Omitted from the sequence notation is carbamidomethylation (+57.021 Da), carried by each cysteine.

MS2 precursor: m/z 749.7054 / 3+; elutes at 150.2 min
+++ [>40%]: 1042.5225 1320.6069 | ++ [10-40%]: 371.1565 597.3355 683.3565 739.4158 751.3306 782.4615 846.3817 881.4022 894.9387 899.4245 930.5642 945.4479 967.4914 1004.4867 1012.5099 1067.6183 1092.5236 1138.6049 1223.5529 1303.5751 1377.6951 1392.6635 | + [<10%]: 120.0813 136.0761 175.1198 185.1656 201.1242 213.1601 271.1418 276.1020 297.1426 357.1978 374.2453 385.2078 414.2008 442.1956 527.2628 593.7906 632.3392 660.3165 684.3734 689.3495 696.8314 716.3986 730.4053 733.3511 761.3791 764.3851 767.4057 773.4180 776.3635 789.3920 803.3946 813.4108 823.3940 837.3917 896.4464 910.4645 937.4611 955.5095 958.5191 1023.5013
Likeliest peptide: QQGLVASDKDSGVGSDVGRESR
Probability: 50%
Fragment assignments: 175.1198 -> y1; 1320.6069 -> y13; 967.4914 -> y19(2+); 597.3355 -> b6; 684.3734 -> b7; 1042.5225 -> b10; 593.7906 -> b12(2+); 945.4479 -> y9-NH3; 1303.5751 -> y13-NH3; 910.4645 -> b9-NH3

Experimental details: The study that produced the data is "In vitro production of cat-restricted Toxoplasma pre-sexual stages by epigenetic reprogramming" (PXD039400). The study's record names Homo sapiens and Toxoplasma gondii RH. The sample: strain: RH AP2XII-1 mAID / AP2XI-2 mAID; material: infected human foreskin fibroblast cells; genotype: AP2XII-1 and AP2XI-2 conditional double knockdown (auxin-inducible degron); treatment: indole-3-acetic acid (AP2 depletion); time: 48 h; medium: DMEM with 10% fetal bovine serum. The proteins had been digested by trypsin. The mass spectrometer used for acquisition was Q Exactive HF.